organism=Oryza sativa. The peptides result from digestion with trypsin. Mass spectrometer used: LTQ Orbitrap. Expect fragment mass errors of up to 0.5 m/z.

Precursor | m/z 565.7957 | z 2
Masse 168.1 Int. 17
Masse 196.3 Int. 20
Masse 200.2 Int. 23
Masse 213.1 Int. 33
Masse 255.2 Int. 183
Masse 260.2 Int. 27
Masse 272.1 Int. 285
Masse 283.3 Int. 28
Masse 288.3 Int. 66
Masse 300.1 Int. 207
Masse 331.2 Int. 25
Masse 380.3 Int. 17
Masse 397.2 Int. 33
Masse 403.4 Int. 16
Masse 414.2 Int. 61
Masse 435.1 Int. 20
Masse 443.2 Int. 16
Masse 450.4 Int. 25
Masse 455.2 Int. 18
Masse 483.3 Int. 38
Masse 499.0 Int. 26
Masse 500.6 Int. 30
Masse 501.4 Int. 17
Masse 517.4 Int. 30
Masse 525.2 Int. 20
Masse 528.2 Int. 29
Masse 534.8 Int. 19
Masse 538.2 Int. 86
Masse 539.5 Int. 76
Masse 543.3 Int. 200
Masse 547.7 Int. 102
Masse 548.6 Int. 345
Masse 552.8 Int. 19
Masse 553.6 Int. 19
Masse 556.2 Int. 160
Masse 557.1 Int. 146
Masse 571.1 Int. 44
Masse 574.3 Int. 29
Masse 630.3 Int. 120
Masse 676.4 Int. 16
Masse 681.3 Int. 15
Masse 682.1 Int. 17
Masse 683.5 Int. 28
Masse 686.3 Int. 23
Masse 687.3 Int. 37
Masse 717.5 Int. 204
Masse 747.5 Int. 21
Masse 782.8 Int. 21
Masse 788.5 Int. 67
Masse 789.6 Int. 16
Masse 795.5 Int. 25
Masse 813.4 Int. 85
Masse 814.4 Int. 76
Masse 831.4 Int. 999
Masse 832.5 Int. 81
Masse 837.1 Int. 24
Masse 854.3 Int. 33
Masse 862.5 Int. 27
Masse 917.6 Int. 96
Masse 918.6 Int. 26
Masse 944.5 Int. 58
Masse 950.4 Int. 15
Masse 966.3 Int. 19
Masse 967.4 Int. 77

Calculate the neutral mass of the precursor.
The m/z less the proton mass (1.00728), all multiplied by 2, is 1129.577 Da.

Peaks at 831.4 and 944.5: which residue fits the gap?
Observed 113.1, residue mass 113.1, matched to leucine or isoleucine (L/I).

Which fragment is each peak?
260.2,y2 +LK
331.2,y3 +A
543.3,y5 +PD
630.3,y6 +S
717.5,y7 +S
831.4,y8 +N
944.5,y9 +L
300.1,b2 +WL
414.2,b3 +N
525.2,y5-H2O
813.4,y8-H2O
397.2,b3-NH3
483.3,b4-H2O
854.3,b8-NH3
967.4,b9-NH3
272.1,a2
832.5,y8 13C

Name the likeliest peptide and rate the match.
* WLNSSPDALK - 0.99

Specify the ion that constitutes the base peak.
m/z 831.4 is identified as y8, representing the last 8 residues (NSSPDALK), charge 1+.

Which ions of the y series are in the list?
y2, y3, y5, y6, y7, y8 and y9.

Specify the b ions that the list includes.
b2 and b3.

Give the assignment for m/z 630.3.
What appears at m/z 630.3 is y6, namely the last 6 residues (SPDALK), charge 1+.